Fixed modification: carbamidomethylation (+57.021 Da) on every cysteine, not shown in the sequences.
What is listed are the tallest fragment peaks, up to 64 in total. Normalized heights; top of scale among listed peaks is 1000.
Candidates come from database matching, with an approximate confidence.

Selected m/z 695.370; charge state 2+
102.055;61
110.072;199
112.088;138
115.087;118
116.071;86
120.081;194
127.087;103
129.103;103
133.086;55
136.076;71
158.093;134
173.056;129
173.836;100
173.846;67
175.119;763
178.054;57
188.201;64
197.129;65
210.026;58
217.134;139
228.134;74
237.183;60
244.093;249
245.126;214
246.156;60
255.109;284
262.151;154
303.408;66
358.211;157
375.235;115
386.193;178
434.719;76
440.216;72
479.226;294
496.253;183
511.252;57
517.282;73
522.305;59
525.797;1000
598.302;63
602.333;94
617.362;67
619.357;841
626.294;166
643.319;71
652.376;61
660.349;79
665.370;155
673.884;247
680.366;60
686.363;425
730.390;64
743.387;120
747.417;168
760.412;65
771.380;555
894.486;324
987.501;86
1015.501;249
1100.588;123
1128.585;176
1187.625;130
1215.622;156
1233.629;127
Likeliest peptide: [-17.0265]-QLDRFQPFLSR
Conf.: 99%
Not ruled out: none
Chemical formula: C64H96N18O17
Calculated mass: 1388.7201 Da
Share of listed intensity explained: 70%
Bonds covered: 8 of 10
Protein's organism: Candidatus Nitrospira
Observed mass: 1388.725 Da
Stretches of unproven order: Q1-D3
Peak labels: [(175.119, "y1 +R"), (262.151, "y2 +S"), (375.235, "y3 +L"), (522.305, "y4 +F"), (619.357, "y5 +P"), (747.417, "y6 +Q"), (894.486, "y7 +F"), (525.797, "y8^2+ +R"), (496.253, "b4"), (643.319, "b5 +F"), (771.380, "b6 +Q"), (386.193, "b6^2+"), (434.719, "b7^2+ +P"), (1015.501, "b8 +F"), (1128.585, "b9 +L"), (1215.622, "b10 +S"), (158.093, "y1-NH3"), (245.126, "y2-NH3"), (358.211, "y3-NH3"), (602.333, "y5-NH3"), (730.390, "y6-NH3"), (517.282, "y8-NH3^2+"), (479.226, "b4-NH3"), (626.294, "b5-NH3"), (197.129, "a2"), (743.387, "a6"), (987.501, "a8"), (1100.588, "a9"), (1187.625, "a10"), (686.363, "p-H2O^2+"), (112.088, "imm(R-NH3)"), (120.081, "imm(F)")]

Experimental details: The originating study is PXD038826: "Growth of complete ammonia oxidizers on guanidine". Source organism: Candidatus Nitrospira inopinata. Enzymatic digestion was performed using trypsin. MS2 spectra: HCD, acquired on Q Exactive HF.